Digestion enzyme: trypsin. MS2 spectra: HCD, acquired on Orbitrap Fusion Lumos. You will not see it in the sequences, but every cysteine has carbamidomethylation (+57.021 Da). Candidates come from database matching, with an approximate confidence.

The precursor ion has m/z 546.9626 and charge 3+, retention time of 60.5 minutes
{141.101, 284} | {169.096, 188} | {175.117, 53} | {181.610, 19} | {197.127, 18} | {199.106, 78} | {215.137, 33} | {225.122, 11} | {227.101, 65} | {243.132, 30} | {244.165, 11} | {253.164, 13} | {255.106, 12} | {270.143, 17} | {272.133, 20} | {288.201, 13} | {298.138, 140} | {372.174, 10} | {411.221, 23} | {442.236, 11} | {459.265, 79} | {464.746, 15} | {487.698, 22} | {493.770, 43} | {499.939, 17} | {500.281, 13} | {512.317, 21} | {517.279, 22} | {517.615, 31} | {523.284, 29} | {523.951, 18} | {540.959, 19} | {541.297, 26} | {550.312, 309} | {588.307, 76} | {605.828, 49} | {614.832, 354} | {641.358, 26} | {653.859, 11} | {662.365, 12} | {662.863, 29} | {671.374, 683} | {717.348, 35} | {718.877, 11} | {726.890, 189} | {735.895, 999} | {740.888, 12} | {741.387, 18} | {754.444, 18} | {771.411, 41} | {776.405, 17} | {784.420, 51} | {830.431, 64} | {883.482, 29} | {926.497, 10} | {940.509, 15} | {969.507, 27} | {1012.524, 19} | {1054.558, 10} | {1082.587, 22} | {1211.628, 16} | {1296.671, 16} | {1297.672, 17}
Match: (+26.02)-AAELELRLEEGLNR - 0.85; alternatively something unlisted - 0.15
PTMs: an acetaldehyde adduct on the N-terminus; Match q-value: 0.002
Fragment matches: 141.101 is a2 | 169.096 is b2 | 175.117 is y1 | 215.137 is int EL-28 | 225.122 is int EL-18 | 243.132 is int EL | 270.143 is a3 | 272.133 is y2-17 | 298.138 is b3 | 372.174 is int ELE | 411.221 is b4 | 442.236 is y4-17 | 459.265 is y4 | 493.770 is y8^2+ | 512.317 is int LELR | 517.279 is b9-18^2+ | 540.959 is prec-18^3+ | 541.297 is prec-18^3+ M+1 | 550.312 is y9^2+ | 588.307 is y5 | 605.828 is y10-18^2+ | 614.832 is y10^2+ | 662.365 is y11-18^2+ | 662.863 is y11-17^2+ | 671.374 is y11^2+ | 717.348 is y6 | 726.890 is y12-18^2+ | 735.895 is y12^2+ | 771.411 is y13^2+ | 830.431 is y7 | 969.507 is y8-17 | 1082.587 is y9-17 | 1211.628 is y10-17